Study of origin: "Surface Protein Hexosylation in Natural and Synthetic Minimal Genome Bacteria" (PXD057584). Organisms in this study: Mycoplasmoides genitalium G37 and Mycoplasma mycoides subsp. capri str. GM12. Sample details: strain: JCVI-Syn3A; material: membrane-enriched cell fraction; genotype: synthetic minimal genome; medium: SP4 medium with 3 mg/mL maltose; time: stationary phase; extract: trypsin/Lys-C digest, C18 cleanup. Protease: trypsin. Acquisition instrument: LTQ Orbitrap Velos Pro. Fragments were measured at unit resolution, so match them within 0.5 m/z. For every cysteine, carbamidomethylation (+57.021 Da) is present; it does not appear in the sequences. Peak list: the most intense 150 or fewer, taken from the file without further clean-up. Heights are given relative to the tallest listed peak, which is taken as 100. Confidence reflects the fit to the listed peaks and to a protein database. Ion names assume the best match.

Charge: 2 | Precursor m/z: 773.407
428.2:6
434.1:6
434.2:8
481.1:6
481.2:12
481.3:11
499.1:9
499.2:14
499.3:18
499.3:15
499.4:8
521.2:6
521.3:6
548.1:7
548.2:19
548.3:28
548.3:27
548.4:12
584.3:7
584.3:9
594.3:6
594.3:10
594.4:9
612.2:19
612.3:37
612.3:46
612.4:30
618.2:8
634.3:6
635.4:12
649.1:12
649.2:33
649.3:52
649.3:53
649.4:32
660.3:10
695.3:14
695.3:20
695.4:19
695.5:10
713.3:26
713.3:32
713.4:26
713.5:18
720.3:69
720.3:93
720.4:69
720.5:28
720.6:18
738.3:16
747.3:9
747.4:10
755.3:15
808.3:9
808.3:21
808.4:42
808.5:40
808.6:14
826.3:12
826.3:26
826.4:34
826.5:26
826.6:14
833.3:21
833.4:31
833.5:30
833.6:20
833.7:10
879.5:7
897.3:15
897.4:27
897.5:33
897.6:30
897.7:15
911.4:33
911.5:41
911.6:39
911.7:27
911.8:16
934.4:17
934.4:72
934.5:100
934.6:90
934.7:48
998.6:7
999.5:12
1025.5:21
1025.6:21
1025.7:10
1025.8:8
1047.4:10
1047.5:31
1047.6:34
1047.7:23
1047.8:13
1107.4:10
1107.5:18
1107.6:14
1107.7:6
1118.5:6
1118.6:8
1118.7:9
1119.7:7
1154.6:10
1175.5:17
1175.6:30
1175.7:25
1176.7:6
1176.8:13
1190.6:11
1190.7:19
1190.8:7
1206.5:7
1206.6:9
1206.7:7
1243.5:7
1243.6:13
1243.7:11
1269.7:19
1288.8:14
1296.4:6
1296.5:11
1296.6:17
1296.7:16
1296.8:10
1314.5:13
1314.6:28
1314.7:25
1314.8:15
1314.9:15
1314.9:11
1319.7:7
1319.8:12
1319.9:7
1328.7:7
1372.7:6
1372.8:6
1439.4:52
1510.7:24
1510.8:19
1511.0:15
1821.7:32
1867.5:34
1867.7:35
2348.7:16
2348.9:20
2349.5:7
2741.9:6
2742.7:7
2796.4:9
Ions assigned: 434.2 y4 | 548.3 y5 | 649.3 y6 | 720.3 y7 | 833.4 y8 | 934.5 y9 | 1047.6 y10 | 1118.7 y11 | 1175.6 y12 | 1288.8 y13 | 428.2 b5 | 499.3 b6 | 612.3 b7 | 713.3 b8 | 826.4 b9 | 897.5 b10 | 998.6 b11 | 1243.6 b13 | 1314.6 b14 | 481.2 b6-H2O | 594.3 b7-H2O | 695.3 b8-H2O | 808.4 b9-H2O | 879.5 b10-H2O | 1296.6 b14-H2O | 584.3 a7 | 1119.7 y11 isotope
Candidate sequences: {"AGEIGAITLATNMAGR": "99%"}
Theoretical neutral mass: 1544.7981 Da | Bonds covered: 12 of 15 | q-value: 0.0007 | Stretches of unproven order: A1-E3, G15-R16